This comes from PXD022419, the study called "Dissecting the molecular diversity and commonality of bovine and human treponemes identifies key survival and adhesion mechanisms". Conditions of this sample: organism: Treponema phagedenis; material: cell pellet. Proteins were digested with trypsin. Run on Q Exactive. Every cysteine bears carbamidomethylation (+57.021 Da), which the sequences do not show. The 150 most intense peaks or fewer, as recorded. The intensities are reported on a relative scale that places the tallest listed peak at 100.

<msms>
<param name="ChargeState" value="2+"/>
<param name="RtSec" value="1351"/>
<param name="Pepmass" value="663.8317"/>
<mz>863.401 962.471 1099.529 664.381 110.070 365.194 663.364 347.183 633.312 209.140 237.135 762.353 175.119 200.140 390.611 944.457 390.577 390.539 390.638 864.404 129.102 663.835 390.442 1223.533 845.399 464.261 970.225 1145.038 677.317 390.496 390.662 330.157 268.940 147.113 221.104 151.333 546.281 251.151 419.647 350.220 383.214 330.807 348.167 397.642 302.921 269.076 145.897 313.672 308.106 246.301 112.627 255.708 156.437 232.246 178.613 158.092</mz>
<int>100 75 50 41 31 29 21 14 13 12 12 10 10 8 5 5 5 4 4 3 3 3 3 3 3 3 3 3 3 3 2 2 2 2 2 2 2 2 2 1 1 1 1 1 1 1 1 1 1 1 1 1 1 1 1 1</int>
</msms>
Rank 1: NLHVTESYAHR
Confidence in the match: 99%
Mods: none; Molecular formula: C57H87N19O18; Share of listed intensity explained: 74%; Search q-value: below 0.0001; Observed mass: 1325.649 Da
Assigned peaks: 110.070: H immonium; 158.092: y(1)-NH3+; 175.119: y(1)+; 200.140: a(2)+; 209.140: internal-HV-CO; 237.135: internal-HV; 251.151: internal-LH; 347.183: b(3)-H2O+; 348.167: b(3)-NH3+; 350.220: internal-LHV; 365.194: b(3)+; 383.214: y(3)+; 464.261: b(4)+; 546.281: y(4)+; 633.312: y(5)+; 663.835: prec++; 762.353: y(6)+; 845.399: y(7)-H2O+; 863.401: y(7)+; 864.404: y(7)+ 13C; 962.471: y(8)+; 1099.529: y(9)+